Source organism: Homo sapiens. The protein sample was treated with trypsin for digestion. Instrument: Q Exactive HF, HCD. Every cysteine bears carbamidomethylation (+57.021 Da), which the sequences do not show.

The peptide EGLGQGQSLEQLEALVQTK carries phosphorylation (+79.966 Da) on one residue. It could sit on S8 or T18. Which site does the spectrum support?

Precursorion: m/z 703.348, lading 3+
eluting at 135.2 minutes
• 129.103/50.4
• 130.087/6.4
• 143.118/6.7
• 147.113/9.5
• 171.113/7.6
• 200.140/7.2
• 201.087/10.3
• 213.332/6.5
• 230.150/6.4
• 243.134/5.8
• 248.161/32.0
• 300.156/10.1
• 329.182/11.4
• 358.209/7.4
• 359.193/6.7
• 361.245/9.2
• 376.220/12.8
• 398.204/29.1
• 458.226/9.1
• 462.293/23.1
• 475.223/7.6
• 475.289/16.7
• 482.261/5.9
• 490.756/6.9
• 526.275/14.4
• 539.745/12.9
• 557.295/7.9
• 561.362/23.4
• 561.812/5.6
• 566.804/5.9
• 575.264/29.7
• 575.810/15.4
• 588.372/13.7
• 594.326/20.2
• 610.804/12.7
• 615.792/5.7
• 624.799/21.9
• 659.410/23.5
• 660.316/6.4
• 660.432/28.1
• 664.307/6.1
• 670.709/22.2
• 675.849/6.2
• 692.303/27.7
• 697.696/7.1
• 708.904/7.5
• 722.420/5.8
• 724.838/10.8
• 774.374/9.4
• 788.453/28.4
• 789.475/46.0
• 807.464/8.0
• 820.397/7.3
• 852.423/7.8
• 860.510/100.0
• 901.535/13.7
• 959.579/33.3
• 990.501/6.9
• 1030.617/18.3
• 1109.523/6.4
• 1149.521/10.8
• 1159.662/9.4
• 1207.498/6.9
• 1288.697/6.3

Putting the modification on S8 matches y2+ at 248.161, y6+ at 659.410 and y7+ at 788.453; putting it on T18 does not. Localized to S8: EGLGQGQS[+79.9663]LEQLEALVQTK.

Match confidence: 99%
Fragment assignments: 129.103 -> y1-H2O+, 130.087 -> y1-NH3+, 147.113 -> y1+, 230.150 -> y2-H2O+, 248.161 -> y2+, 300.156 -> b3+, 329.182 -> internal VQT, 358.209 -> y3-H2O+, 359.193 -> y3-NH3+, 376.220 -> y3+, 475.289 -> y4+, 588.372 -> y5+, 659.410 -> y6+, 788.453 -> y7+, 852.423 -> b9-H3PO4+, 901.535 -> y8+, 1109.523 -> b11-H3PO4+, 1207.498 -> b11+